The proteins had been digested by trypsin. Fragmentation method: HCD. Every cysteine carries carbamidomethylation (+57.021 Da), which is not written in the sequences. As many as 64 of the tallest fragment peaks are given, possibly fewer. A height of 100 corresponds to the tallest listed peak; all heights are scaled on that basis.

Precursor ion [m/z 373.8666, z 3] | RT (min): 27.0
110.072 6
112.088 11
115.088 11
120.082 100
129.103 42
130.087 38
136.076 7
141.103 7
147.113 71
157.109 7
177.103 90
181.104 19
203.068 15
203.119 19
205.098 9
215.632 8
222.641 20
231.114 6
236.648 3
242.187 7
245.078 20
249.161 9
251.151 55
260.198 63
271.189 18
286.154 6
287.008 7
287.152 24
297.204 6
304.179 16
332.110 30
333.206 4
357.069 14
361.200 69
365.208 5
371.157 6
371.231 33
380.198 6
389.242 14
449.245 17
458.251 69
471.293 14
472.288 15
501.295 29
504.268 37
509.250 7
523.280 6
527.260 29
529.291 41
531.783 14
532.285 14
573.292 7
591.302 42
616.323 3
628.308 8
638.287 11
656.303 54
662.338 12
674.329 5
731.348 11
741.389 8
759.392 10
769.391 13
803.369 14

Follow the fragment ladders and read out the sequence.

The neutral mass is 1118.578 Da for the 3+ precursor at m/z 373.8666.

y series read C-terminus first; origin at water plus a proton (19.018):
y1 147.113: +128.095 = K
y2 260.198: +113.085 = L/I
y3 389.242: +129.044 = E
y4 504.268: +115.026 = D
y5 591.302: +87.034 = S
y6 662.338: +71.036 = A
y7 759.392: +97.054 = P
Step from the final y ion to the whole peptide (MH+): 360.19 = a gap, left open

b ladder (N-terminus first), start = proton (1.007):
b2 205.098: +204.091 = a gap that may be F + G (this step gives no order)
b3 361.200: +156.102 = R
b4 458.251: +97.051 = P
b5 529.291: +71.040 = A
b6 616.323: +87.032 = S
b7 731.348: +115.025 = D
How far from the last b ion to MH+ minus water? 370.23 = a gap, left open

What the steps support is [204.091 Da]RPASDELK; they leave the rest open. L = Leu or Ile.

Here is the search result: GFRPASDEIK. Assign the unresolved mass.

Gap 204.091 -> GF (204.090)
The peptide's calculated mass is 1118.572 Da.

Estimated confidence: confident, 99%
What each peak is:
m/z 112.088: imm. R-NH3
m/z 120.082: imm. F
m/z 129.103: y1-H2O
m/z 130.087: y1-NH3
m/z 147.113: y1
m/z 177.103: a2
m/z 181.104: b3 2+
m/z 203.068: int SD
m/z 205.098: b2
m/z 242.187: y2-H2O
m/z 245.078: int DE
m/z 260.198: y2
m/z 287.152: y5-H2O 2+
m/z 304.179: int FR
m/z 332.110: int SDE
m/z 333.206: a3
m/z 361.200: b3
m/z 371.157: int PASD
m/z 371.231: y3-H2O
m/z 380.198: y7 2+
m/z 389.242: y3
m/z 449.245: y8-H2O 2+
m/z 458.251: b4
m/z 501.295: a5
m/z 504.268: y4
m/z 529.291: b5
m/z 531.783: y9 2+
m/z 532.285: y9 2+ iso1
m/z 573.292: y5-H2O
m/z 591.302: y5
m/z 616.323: b6
m/z 662.338: y6
m/z 731.348: b7
m/z 759.392: y7